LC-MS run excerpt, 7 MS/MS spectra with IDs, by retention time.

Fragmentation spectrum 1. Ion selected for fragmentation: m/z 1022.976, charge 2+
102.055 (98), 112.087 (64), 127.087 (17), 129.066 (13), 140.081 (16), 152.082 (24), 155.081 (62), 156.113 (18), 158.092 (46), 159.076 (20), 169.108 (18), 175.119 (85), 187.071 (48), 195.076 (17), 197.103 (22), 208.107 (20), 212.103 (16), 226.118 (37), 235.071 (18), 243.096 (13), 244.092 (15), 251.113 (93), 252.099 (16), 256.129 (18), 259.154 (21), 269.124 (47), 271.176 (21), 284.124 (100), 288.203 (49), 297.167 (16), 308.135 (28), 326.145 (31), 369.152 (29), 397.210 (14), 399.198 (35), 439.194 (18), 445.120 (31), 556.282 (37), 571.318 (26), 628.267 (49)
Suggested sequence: (ac)-AERGGDGGEGERFNPGELR - high
Fragment assignments: immonium E (102.06); immonium R-NH3 (112.09); y1-NH3 (158.09); y1 (175.12); b2 (243.10); internal GGE (244.09); internal NPG (269.12); y2-NH3 (271.18); internal PGE (284.12); y2 (288.20); internal PGEL (397.21); b3 (399.20); b4-NH3 (439.19); y5 (571.32); b6 (628.27)

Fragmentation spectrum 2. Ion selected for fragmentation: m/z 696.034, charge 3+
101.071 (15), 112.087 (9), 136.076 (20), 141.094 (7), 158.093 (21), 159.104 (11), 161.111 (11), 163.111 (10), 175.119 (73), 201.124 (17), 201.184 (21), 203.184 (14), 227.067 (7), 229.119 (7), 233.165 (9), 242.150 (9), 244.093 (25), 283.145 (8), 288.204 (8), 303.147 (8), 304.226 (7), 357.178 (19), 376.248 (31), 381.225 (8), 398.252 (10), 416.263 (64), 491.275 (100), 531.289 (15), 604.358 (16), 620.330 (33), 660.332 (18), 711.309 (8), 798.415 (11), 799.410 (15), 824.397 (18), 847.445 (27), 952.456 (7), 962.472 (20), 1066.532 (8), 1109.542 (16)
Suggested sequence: (itraq8)-ADIQDIFYREDQIR - very high
Fragment assignments: immonium Q (101.07); immonium R-NH3 (112.09); immonium Y (136.08); y1-NH3 (158.09); y1 (175.12); internal DI-CO (201.12); internal DI (229.12); internal IQ (242.15); internal QD (244.09); y2 (288.20); internal DIQ (357.18); b1 (376.25); y3-H2O (398.25); y3 (416.26); b2 (491.28); y4 (531.29); b3 (604.36); y9²⁺ (620.33); y5 (660.33); y12²⁺ (798.42); y6-NH3 (799.41); b5 (847.45); y7-NH3 (962.47); y8-NH3 (1109.54)

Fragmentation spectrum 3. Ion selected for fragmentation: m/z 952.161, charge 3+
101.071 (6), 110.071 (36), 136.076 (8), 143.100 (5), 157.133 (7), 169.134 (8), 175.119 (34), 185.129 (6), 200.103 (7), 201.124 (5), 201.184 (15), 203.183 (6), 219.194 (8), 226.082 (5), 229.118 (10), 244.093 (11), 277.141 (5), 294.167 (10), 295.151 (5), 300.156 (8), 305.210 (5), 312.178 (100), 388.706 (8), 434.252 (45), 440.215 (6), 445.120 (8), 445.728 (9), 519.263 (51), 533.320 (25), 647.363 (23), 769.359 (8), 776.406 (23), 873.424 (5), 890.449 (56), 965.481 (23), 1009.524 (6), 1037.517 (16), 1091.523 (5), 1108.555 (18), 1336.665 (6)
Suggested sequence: (itraq8)-EVNENFAIDLIAQQPVNEVDHR - very high
Fragment assignments: immonium Q (101.07); immonium H (110.07); internal AI-CO (157.13); y1 (175.12); internal AI (185.13); internal AQ (200.10); internal ID-CO (201.12); internal NE-H2O (226.08); internal ID (229.12); internal NE (244.09); y2-H2O (294.17); y2-NH3 (295.15); internal AID (300.16); whole tag (305.21); y2 (312.18); b1 (434.25); internal PVNE (440.22); b2 (533.32); b3 (647.36); y6 (769.36); b4 (776.41); b5-NH3 (873.42); b5 (890.45); y8 (965.48); a6 (1009.52); b6 (1037.52); b7-NH3 (1091.52); b7 (1108.56); b9 (1336.67)

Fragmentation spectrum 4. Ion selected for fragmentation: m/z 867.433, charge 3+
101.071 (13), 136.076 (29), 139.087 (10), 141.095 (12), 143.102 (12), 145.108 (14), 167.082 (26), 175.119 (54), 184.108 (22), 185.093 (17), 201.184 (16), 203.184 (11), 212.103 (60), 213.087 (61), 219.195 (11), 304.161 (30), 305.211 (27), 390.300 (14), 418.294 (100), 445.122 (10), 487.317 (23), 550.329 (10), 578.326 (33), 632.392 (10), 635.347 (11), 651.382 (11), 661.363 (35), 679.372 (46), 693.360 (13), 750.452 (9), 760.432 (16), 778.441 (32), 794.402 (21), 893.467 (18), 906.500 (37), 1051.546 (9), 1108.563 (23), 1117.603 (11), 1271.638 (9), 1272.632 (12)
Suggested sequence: (itraq8)-IC(cam)TVQPNPDYGSAVTFLEER - very high
Fragment assignments: immonium Q (101.07); immonium Y (136.08); y1 (175.12); internal PN-CO (184.11); internal PD-CO (185.09); internal PN (212.10); internal PD (213.09); y2 (304.16); whole tag (305.21); a1 (390.30); b1 (418.29); a2 (550.33); b2 (578.33); a3 (651.38); b3-H2O (661.36); b3 (679.37); y5 (693.36); a4 (750.45); b4-H2O (760.43); b4 (778.44); y6 (794.40); y7 (893.47); b5 (906.50); y9 (1051.55); y10 (1108.56); b7 (1117.60); y11 (1271.64); y11 iso1 (1272.63)

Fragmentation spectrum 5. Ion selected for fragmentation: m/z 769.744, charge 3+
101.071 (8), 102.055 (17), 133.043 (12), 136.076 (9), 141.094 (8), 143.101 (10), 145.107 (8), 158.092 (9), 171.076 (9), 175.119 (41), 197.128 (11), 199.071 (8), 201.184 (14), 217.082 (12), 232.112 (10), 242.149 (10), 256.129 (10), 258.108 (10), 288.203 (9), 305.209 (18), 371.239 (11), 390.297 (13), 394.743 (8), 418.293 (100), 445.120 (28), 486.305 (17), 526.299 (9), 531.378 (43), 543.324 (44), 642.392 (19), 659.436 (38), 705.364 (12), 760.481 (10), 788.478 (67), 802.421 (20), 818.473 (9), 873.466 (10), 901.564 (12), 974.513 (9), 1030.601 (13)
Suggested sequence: (itraq8)-ILQEIESTDTAC(cam)VGPTLR - very high
Fragment assignments: immonium Q (101.07); immonium E (102.06); immonium C(cam) (133.04); y1-NH3 (158.09); y1 (175.12); internal ES-H2O (199.07); internal ES (217.08); internal LQ (242.15); internal GPT (256.13); internal QE (258.11); y2 (288.20); whole tag (305.21); y3-H2O (371.24); a1 (390.30); b1 (418.29); y4 (486.31); y5-NH3 (526.30); b2 (531.38); y5 (543.32); y6 (642.39); b3 (659.44); a4 (760.48); b4 (788.48); y7 (802.42); y8 (873.47); b5 (901.56); y9 (974.51); b6 (1030.60)

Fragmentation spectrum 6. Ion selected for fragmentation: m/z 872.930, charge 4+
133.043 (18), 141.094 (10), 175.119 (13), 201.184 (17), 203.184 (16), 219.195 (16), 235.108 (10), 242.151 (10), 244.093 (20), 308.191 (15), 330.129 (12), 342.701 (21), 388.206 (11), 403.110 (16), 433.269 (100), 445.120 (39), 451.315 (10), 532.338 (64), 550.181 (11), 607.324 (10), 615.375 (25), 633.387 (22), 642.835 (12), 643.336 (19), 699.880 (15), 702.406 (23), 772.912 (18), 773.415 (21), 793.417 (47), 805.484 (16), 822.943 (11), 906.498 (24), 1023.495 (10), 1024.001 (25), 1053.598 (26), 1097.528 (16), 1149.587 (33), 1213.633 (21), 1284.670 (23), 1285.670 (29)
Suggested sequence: (itraq8)-QVTC(cam)LQDFFGDDDVFIAC(cam)GPEK(itraq8)YR - very high
Fragment assignments: immonium C(cam) (133.04); y1 (175.12); internal LQ (242.15); internal QD (244.09); internal DDV (330.13); internal GDDD (403.11); b1 (433.27); b2 (532.34); y7²⁺ (607.32); b3-H2O (615.38); b3 (633.39); y8²⁺ (642.84); y8²⁺ iso1 (643.34); y10²⁺ (772.91); y10²⁺ iso1 (773.42); b4 (793.42); b5 (906.50); y15²⁺ (1023.50); y6 (1053.60); b7 (1149.59); y7 (1213.63); y8 (1284.67); y8 iso1 (1285.67)

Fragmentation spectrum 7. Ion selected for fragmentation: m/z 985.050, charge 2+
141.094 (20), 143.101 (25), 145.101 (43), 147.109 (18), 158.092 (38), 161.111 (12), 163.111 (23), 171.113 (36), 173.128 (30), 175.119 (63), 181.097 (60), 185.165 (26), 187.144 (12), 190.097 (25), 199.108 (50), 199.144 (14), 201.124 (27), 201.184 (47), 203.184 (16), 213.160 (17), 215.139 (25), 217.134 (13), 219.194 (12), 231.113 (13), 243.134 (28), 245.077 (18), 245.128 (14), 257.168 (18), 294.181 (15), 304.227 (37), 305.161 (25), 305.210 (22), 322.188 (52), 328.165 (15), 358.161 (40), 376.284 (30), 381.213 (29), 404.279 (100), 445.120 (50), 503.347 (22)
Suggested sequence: (itraq8)-VVLEDFPTISLEFR - high
Fragment assignments: y1-NH3 (158.09); y1 (175.12); y2-NH3 (305.16); whole tag (305.21); y2 (322.19); internal LED (358.16); a1 (376.28); b1 (404.28); b2 (503.35)

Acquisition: Derived from Rattus rattus. Rat INS-1E insulinoma cells were treated with palmitate or thapsigargin over a time course (0, 4, 16, 24 h) in biological duplicate, each set labelled with iTRAQ 8-plex. The study maps the beta-cell proteome response to lipotoxicity and ER stress. Enzyme used for proteolysis: trypsin. Acquisition: HCD on LTQ Orbitrap Velos.